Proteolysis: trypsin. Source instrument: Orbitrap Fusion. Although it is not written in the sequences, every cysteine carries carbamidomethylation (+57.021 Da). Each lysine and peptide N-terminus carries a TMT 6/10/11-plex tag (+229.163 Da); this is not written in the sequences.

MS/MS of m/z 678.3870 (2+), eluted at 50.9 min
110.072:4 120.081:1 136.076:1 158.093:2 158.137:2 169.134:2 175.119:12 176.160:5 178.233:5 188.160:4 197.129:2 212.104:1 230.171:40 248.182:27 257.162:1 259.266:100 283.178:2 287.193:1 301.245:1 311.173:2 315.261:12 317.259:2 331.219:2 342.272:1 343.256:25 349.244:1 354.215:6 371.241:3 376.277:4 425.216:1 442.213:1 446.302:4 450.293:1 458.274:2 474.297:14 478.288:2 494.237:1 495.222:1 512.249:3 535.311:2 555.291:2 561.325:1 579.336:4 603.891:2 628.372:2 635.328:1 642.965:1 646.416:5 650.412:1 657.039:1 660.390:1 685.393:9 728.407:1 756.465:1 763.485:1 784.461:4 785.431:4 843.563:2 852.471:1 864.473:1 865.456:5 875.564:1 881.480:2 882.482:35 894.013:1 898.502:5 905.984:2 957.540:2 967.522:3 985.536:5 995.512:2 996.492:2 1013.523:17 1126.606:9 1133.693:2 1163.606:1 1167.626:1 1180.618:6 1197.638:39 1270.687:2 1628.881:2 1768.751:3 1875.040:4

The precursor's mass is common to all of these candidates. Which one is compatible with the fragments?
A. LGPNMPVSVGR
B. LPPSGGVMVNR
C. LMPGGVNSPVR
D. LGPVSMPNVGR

Answer: C (LMPGGVNSPVR). b and y ions that find a matching peak: 3 for A, 3 for B, 14 for C and 3 for D.

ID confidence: very high
Peaks accounted for:
  158.09 y1-NH3
  175.12 y1
  212.10 internal-PGG
  230.17 whole tag
  257.16 y2-NH3
  311.17 internal-PGGV
  315.26 a1
  343.26 b1
  354.22 y3-NH3
  371.24 y3
  425.22 internal-PGGVN
  446.30 a2
  458.27 y4
  474.30 b2
  512.25 internal-PGGVNS
  555.29 y5-NH3
  628.37 b4
  685.39 b5
  728.41 y7
  756.47 a6
  784.46 b6
  785.43 y8
  864.47 y9-H2O
  865.46 y9-NH3
  881.48 b7-NH3
  882.48 y9
  898.50 b7
  957.54 a8
  967.52 b8-H2O
  985.54 b8
  995.51 y10-H2O
  996.49 y10-NH3
  1013.52 y10